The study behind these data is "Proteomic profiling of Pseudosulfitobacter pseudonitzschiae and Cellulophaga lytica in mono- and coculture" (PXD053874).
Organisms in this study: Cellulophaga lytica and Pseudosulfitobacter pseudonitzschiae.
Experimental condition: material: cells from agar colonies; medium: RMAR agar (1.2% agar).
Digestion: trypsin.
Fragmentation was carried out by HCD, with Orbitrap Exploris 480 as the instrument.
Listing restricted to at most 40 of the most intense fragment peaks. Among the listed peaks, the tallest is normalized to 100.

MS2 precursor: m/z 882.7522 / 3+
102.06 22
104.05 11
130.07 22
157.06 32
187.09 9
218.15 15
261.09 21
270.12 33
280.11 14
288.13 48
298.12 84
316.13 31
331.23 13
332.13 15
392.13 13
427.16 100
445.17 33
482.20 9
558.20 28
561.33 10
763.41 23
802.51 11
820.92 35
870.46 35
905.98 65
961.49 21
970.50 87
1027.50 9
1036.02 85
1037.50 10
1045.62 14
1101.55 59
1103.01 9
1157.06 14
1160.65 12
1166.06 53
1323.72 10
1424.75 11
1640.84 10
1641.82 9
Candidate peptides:
  EWEMMEAVDTTYDKDKLTEIAK	0.99
Theoretical neutral mass: 2645.2241 Da
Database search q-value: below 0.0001
Organism: Cellulophaga lytica
Precursor neutral mass: 2645.235 Da
Annotated peaks:
* 102.06 = a1
* 104.05 = imm M
* 218.15 = y2
* 261.09 = int(EM)
* 288.13 = a2
* 298.12 = b2-H2O
* 316.13 = b2
* 331.23 = y3
* 332.13 = int(MEA)
* 392.13 = int(EMM)
* 427.16 = b3-H2O
* 445.17 = b3
* 558.20 = b4-H2O
* 561.33 = y5
* 763.41 = y13++
* 802.51 = y7
* 820.92 = y14++
* 870.46 = y15++
* 905.98 = y16++
* 961.49 = y17-H2O++
* 970.50 = y17++
* 1027.50 = y18-NH3++
* 1036.02 = y18++
* 1045.62 = y9
* 1101.55 = y19++
* 1157.06 = y20-H2O++
* 1160.65 = y10
* 1166.06 = y20++
* 1323.72 = y11
* 1640.84 = y14